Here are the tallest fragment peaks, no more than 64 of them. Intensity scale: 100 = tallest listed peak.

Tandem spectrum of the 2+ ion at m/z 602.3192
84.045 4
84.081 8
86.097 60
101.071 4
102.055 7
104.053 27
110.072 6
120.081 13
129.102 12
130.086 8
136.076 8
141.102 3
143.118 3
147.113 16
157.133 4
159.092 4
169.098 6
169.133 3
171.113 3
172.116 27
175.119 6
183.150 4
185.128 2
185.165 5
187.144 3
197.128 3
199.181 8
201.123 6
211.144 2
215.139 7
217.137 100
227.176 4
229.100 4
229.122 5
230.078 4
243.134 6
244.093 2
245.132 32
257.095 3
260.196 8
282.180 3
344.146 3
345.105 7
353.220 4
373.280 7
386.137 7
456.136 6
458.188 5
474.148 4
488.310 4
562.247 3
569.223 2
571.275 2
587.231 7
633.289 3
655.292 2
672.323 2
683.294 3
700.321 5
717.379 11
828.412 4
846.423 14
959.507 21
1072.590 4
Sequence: MLLENDDLLK - firm
Modifications: none; Molecular formula: C52H90N12O18S; Calculated mass: 1202.6217 Da; Error: +1.8 ppm; Share of listed intensity explained: 69%; Protein: F-actin-capping protein subunit alpha (cap-1, P34685); Residues: 34-43; Observed mass: 1202.624 Da; Stretches of unproven order: N5-D6
Labelled peaks: a2 at 217.137, immonium L/I at 86.097, b2 at 245.132, immonium M at 104.053, y8 at 959.507, y1 at 147.113, y7 at 846.423, y1-H2O at 129.102, y6 at 717.379, y1-NH3 at 130.086, immonium K-NH3 at 84.081, int(LL-CO) at 199.181, y2 at 260.196, int(LE-CO) at 215.139, y3 at 373.280, immonium E at 102.055, int(NDD) at 345.105, int(LE) at 243.134, int(NDDL) at 458.188, immonium E-H2O at 84.045, y4 at 488.310, y9 at 1072.590, y7-H2O at 828.412, int(ENDD) at 474.148, int(ND) at 230.078, int(LL) at 227.176, int(DDL) at 344.146, int(EN) at 244.093

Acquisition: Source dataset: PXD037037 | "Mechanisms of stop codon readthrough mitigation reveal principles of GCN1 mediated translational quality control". The study's record names Caenorhabditis elegans and Homo sapiens. Enzyme: trypsin. MS/MS on Q Exactive HF, fragmentation by HCD.